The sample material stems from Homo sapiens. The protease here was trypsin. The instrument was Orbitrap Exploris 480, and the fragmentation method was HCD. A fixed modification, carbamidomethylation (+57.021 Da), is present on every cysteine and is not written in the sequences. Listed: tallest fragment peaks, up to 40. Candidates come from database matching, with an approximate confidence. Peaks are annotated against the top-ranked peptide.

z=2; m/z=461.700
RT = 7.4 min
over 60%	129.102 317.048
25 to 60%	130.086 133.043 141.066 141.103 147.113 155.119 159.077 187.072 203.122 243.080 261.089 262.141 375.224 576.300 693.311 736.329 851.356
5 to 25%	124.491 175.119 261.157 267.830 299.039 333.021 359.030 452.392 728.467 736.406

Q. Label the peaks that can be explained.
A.
147.113,y1
262.141,y2
375.224,y3
576.300,y5
736.329,y6
851.356,y7
187.072,b2
129.102,y1-H2O
130.086,y1-NH3
159.077,a2
133.043,C(cam) immonium

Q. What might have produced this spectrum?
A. ADCSNIDK (prob. 0.99)

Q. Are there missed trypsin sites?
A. The peptide contains none.

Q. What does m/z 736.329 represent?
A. The ion at m/z 736.329 is y6, corresponding to the last 6 residues (CSNIDK), charge 1+.

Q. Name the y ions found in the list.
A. y1, y2, y3, y5, y6 and y7.